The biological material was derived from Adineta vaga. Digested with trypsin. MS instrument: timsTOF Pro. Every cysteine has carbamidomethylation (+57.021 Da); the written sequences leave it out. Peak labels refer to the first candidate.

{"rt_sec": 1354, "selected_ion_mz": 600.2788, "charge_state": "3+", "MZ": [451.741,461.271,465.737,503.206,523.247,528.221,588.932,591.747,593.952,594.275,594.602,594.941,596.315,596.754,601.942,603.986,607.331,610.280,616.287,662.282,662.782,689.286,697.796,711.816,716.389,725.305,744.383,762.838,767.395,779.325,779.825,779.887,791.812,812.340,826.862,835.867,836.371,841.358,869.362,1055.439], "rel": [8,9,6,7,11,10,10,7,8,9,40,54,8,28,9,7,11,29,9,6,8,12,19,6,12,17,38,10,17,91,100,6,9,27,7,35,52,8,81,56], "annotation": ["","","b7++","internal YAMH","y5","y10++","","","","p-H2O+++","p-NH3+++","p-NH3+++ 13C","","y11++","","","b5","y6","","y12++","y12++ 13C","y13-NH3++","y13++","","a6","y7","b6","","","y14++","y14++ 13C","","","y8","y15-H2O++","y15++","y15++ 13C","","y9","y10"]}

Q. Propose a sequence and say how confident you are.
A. KIYAMHWGSDSSSSSR, 0.99